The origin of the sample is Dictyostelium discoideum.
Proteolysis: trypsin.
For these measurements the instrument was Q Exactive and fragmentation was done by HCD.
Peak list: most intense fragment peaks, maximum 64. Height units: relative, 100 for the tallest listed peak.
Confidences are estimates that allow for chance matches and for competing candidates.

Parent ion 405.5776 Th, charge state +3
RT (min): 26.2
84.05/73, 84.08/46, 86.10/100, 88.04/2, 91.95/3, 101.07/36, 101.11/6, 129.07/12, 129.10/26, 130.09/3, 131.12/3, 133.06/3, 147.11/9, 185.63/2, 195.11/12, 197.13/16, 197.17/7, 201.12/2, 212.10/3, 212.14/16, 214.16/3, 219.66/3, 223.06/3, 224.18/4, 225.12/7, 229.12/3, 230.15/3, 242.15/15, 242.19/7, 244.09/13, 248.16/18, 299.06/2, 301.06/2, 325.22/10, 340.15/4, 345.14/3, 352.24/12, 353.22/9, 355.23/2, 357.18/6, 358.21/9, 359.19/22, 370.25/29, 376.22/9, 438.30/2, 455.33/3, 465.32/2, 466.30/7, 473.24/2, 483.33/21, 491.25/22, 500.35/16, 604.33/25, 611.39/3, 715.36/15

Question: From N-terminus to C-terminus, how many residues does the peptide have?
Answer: Length: 10 residues.

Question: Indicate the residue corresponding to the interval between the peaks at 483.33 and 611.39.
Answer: Observed difference: 128.06. Matching residue: glutamine (Q). Residue mass: 128.06.

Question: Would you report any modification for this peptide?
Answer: Nope.

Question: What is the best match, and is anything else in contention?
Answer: KLQLQLDQTK (prob. 0.99)

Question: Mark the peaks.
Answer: 86.10 (imm(L/I)), 84.05 (imm(Q-NH3)), 84.08 (imm(K-NH3)), 101.07 (imm(Q)), 370.25 (b3+), 129.10 (y1-H2O+), 604.33 (y5+), 359.19 (y3-NH3+), 491.25 (y4+), 483.33 (b4+), 248.16 (y2+), 242.15 (internal-LQ), 715.36 (y6-NH3+), 244.09 (internal-DQ), 352.24 (b3-H2O+), 376.22 (y3+), 358.21 (y3-H2O+), 353.22 (b3-NH3+), 147.11 (y1+), 242.19 (b2+), 466.30 (b4-NH3+), 101.11 (a1+), 357.18 (internal-QLD), 224.18 (b2-H2O+), 130.09 (y1-NH3+), 611.39 (b5+), 455.33 (a4+), 345.14 (internal-DQT), 229.12 (internal-LD), 230.15 (y2-H2O+), 214.16 (internal-LQ-CO), 465.32 (b4-H2O+), 473.24 (y4-H2O+), 185.63 (b3++), 201.12 (internal-LD-CO), 88.04 (imm(D))

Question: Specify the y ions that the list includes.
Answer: y1, y2, y3, y4 and y5.